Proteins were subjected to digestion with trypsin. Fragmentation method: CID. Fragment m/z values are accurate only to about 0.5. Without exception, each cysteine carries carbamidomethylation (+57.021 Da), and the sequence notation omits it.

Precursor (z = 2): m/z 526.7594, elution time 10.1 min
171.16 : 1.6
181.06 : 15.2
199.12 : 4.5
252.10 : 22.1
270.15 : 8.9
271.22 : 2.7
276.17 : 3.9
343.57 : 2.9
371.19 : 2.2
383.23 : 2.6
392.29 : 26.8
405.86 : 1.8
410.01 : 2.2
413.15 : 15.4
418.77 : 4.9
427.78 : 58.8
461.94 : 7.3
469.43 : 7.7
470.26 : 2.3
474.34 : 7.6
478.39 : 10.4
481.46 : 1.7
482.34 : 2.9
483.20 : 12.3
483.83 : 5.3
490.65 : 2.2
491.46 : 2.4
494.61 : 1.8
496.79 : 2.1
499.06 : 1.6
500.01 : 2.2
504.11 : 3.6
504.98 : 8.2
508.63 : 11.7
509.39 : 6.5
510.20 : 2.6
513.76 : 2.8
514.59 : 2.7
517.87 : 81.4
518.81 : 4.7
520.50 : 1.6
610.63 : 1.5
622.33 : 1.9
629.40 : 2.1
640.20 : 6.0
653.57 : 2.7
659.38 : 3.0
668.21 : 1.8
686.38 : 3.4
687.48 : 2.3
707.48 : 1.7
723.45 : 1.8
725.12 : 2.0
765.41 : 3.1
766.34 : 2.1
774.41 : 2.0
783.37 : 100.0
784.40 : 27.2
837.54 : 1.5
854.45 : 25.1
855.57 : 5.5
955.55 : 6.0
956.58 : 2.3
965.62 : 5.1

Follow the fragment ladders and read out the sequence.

A neutral mass of 1051.504 Da follows from the precursor at m/z 526.7594 with charge 2+.

y-ion series, C-terminus onward, starting at 19.018 (water plus a proton):
y2 276.17: +257.15 = a mass that would fit A + W, or C(+57.02) + P, or E + K/Q, or R + T
y3 413.15: +136.98 = H
y5 629.40: +216.25 = a mass that would fit D + T, or E + S
y6 686.38: +56.98 = G
y7 783.37: +96.99 = P
y8 854.45: +71.08 = A
y9 955.55: +101.10 = T
Spacing between the final y ion and MH+: 96.96 = P

b-ion series, N-terminus onward, starting at 1.007 (a proton):
b2 199.12: +198.11 = a mass that would fit P + T, or V + V
b3 270.15: +71.03 = A
b ion 640.20: +370.05 = residues left unassigned
Step from the last b ion to MH+ less water: 394.30 = residues left unassigned

Result: PTAPG<gap 216.25>H<gap 257.15>, incomplete where a mass is shown.

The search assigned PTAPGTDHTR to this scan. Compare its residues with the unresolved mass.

TD accounts for the 216.25 gap (calc. 216.075).
TR accounts for the 257.15 gap (calc. 257.149).
Peptide mass: 1051.505 Da (calculated).

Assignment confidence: 99%
Fragment ions: 276.17 y2, 413.15 y3, 629.40 y5, 686.38 y6, 783.37 y7, 392.29 y7 2+, 854.45 y8, 427.78 y8 2+, 955.55 y9, 478.39 y9 2+, 199.12 b2, 270.15 b3, 640.20 b7, 765.41 y7-H2O, 181.06 b2-H2O, 252.10 b3-H2O, 622.33 b7-H2O, 517.87 precursor-H2O 2+, 784.40 y7 iso1, 855.57 y8 iso1, 956.58 y9 iso1